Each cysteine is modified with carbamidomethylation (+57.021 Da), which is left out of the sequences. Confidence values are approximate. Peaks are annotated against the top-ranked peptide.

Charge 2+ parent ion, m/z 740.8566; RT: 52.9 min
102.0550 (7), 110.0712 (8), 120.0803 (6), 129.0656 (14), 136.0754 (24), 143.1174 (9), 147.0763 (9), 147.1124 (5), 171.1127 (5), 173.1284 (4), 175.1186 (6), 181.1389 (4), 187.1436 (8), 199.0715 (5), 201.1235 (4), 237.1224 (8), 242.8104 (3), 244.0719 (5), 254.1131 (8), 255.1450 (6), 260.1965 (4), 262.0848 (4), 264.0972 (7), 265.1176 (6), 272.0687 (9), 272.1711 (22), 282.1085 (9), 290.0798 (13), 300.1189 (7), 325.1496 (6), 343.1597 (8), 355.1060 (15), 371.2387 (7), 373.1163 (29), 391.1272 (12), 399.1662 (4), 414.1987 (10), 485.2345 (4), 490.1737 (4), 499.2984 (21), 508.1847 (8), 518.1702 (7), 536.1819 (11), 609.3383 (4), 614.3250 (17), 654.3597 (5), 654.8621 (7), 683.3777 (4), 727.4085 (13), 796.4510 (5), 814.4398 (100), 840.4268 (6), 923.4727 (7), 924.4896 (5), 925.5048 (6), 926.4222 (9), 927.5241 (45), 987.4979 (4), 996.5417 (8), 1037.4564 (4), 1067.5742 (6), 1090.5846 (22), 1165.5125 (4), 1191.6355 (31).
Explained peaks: 175.1186 [y1 +R]; 272.1711 [y2 +P]; 371.2387 [y3 +V]; 499.2984 [y4 +Q]; 614.3250 [y5 +D]; 727.4085 [y6 +I]; 814.4398 [y7 +S]; 927.5241 [y8 +I]; 1090.5846 [y9 +Y]; 1191.6355 [y10 +T]; 290.0798 [b2 +EC]; 391.1272 [b3 +T]; 255.1450 [y2-NH3]; 272.0687 [b2-H2O]; 373.1163 [b3-H2O]; 536.1819 [b4-H2O]; 102.0550 [a1]; 262.0848 [a2]; 173.1284 [int IS-CO]; 201.1235 [int IS]; 237.1224 [int TY-CO]; 265.1176 [int TY]; 343.1597 [int DQV]; 136.0754 [Y immonium]
Candidates:
#1 ECTYISIDQVPR | 99%
Modified residues: only the fixed ones
Mass error: -2.8 ppm
From protein: Secernin-1 (SCRN1, Q12765)
Protein positions: 53-64
Species: Homo sapiens
Order taken from the database: E1-C2

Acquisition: The sample derives from Homo sapiens. Sample details: strain: HCA2-hTert; material: primary fibroblasts; genotype: ATG7 knockout; treatment: heavy SILAC labeling (13C6 Arg, 13C6 Lys); time: 4 days of labeling; medium: SILAC MEM with 15% dialyzed FBS; setting: confluent quiescent culture. Fragmentation = HCD.